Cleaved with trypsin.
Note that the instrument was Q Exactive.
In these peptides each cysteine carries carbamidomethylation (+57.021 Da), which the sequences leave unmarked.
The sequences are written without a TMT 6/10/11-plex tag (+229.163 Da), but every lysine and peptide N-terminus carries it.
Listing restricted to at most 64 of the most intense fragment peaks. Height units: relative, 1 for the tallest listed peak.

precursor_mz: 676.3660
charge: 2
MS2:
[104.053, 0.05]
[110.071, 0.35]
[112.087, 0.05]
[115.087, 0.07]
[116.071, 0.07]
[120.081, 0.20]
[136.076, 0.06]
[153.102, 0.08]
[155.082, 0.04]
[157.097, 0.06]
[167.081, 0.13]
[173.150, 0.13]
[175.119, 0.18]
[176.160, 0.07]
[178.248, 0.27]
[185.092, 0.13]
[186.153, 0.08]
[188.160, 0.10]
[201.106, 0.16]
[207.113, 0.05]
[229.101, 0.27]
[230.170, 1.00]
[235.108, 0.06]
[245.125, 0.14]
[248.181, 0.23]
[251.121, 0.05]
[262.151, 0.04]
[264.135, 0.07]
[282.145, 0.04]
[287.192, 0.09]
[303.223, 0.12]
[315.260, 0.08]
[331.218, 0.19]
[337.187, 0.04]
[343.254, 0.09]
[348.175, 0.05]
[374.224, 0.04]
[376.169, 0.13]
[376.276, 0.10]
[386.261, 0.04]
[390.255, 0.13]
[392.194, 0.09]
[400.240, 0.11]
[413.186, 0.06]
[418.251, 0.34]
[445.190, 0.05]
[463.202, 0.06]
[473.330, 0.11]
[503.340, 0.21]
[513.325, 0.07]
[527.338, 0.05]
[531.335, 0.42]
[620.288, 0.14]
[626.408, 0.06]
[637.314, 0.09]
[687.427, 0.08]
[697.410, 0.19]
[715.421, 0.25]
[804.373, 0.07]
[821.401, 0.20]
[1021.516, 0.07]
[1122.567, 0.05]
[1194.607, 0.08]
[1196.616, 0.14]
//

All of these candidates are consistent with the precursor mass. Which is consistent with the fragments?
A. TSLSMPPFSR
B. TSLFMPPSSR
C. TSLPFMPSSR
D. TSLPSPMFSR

The answer is TSLPSPMFSR, option D.

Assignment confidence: firm
Interpreted peaks: {"imm. M": 104.053, "imm. R-NH3": 112.087, "imm. F": 120.081, "y1": 175.119, "tag ion": 230.170, "y2-NH3": 245.125, "y2": 262.151, "internal-PSP-H2O": 264.135, "internal-PSP": 282.145, "a1": 303.223, "b1": 331.218, "internal-PMF": 376.169, "a2": 390.255, "y3-NH3": 392.194, "b2-H2O": 400.240, "internal-PSPM": 413.186, "b2": 418.251, "internal-SPMF": 463.202, "a3": 503.340, "b3-H2O": 513.325, "b3": 531.335, "y5-NH3": 620.288, "y5": 637.314, "a5": 687.427, "b5-H2O": 697.410, "b5": 715.421, "y7-NH3": 804.373, "y7": 821.401, "y9": 1021.516}